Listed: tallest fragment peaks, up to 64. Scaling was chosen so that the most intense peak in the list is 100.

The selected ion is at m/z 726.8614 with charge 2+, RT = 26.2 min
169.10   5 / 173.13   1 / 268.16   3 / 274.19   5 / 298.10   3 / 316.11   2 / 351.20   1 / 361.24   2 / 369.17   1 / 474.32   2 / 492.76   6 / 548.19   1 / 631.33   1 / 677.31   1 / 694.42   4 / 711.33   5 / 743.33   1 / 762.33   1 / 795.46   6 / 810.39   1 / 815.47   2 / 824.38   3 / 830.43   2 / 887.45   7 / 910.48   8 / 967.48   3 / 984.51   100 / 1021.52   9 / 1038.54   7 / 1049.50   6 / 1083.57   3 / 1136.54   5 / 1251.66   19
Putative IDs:
  EADVQDTGYLTLK | 99%
Modifications: none | Chemical formula: C63H101N15O24 | Precursor mass error: -4.2 ppm | Intensity explained: 17% | Bond coverage: 6 of 12 | Order not fixed by the main ion series: E1-D3, T7-Y9, T11-K13
Fragment annotation:
ion	m/z
y3	361.24
y4	474.32
y7	795.46
y8	910.48
y9	1038.54
b3	316.11
y9-NH3	1021.52
b3-H2O	298.10

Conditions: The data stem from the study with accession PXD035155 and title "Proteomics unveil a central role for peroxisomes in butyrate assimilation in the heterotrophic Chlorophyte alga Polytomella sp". Species: Polytomella sp. SAG 198.80. Recorded for this sample: strain: SAG 198.80; material: cells; medium: HBP medium with butyrate (1 gC/L); time: exponential growth phase. Proteins were cut into peptides with trypsin. The mass spectrometer used for acquisition was Q Exactive HF.